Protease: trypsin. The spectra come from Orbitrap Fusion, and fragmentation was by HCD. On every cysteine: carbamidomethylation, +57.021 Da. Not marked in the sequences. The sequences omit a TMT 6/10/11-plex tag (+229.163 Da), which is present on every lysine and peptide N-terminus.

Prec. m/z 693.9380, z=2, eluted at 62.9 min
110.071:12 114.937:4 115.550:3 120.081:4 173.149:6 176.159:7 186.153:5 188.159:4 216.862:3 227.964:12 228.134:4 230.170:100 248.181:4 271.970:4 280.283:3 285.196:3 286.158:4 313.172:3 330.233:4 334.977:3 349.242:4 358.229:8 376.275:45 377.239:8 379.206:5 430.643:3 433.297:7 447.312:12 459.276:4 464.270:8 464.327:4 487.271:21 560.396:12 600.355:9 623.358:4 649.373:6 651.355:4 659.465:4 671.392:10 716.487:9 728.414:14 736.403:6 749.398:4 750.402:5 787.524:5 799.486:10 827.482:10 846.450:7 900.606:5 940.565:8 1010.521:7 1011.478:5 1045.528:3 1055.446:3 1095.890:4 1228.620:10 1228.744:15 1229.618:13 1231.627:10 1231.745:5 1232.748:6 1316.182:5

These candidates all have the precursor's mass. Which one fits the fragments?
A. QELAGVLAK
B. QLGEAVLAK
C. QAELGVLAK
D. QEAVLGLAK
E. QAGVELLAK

Option A, QELAGVLAK. The b and y ion matches total 15 for A, 9 for B, 11 for C, 8 for D and 6 for E.

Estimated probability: 99%
Assigned peaks: y1 (376.275); y2 (447.312); y3 (560.396); y4 (659.465); y4 2+ (330.233); y5 (716.487); y6 (787.524); y7 (900.606); b1 (358.229); b2 (487.271); b3 (600.355); b4 (671.392); b5 (728.414); b6 (827.482); b7 (940.565); a2 (459.276); a6 (799.486); internal-AGV (228.134); cleaved tag (230.170)